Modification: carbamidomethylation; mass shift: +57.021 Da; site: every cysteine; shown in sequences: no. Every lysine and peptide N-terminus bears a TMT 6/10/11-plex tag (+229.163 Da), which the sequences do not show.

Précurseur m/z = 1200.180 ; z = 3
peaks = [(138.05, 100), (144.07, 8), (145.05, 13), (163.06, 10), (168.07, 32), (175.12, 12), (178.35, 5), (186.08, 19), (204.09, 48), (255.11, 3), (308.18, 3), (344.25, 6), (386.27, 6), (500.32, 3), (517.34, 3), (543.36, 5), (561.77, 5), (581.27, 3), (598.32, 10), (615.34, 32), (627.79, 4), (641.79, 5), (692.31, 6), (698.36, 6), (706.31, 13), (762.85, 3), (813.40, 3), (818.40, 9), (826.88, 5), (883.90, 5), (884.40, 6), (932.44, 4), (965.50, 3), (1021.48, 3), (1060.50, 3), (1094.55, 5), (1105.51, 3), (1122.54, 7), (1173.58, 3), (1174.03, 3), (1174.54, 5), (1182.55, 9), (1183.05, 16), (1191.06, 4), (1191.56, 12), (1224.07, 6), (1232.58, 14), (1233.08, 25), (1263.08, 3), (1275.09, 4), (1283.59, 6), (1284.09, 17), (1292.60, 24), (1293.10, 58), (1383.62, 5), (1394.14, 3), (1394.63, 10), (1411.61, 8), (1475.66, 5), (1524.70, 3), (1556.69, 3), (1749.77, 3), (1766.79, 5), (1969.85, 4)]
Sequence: RNDAGSYECEIQNPASAN[Glycan:HexNAc2Hex5]R as its M+1 isotope, probability 90%
Calculated mass: 3596.5257 Da; Intensity explained: 69%; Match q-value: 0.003; Protein match: Cell adhesion molecule CEACAM6 (CEACAM6, P40199); Location: 207-225; Protein's organism: Homo sapiens; Measured neutral mass: 3597.518 Da (M+1 peak); Residues the ladder does not order: A4-E8, P14-N18
Ion assignments: y1 = 175.12, b1 = 386.27, b2 = 500.32, b3 = 615.34, b3^2+ = 308.18, b8 = 1122.54, b8^2+ = 561.77, b9^2+ = 641.79, b10 = 1411.61, b10^2+ = 706.31, b11 = 1524.70, b11^2+ = 762.85, b12^2+ = 826.88, b13 = 1766.79, b13^2+ = 883.90, b3-NH3 = 598.32, b6-NH3 = 813.40, b8-NH3 = 1105.51, b13-NH3 = 1749.77, a8 = 1094.55, a10 = 1383.62, oxonium HexNAc fragment = 138.05, oxonium HexNAc fragment = 144.07, oxonium HexNAc-2H2O = 168.07, oxonium HexNAc-H2O = 186.08, oxonium HexNAc = 204.09, Y0^2+ = 1191.06, Y1^2+ = 1292.60, Y2^2+ = 1394.14, b13^2+ M+1 = 884.40, Y0^2+ M+1 = 1191.56, Y1^2+ M+1 = 1293.10, Y2^2+ M+1 = 1394.63

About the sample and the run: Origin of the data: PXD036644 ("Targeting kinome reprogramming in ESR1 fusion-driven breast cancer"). Species in the dataset: Homo sapiens and Mus musculus. The sample: material: patient-derived xenograft tumor; clinical group: ER-positive breast cancer; fraction: 05. The peptides result from digestion with trypsin. The measurements used LTQ Orbitrap as the mass spectrometer and HCD for fragmentation.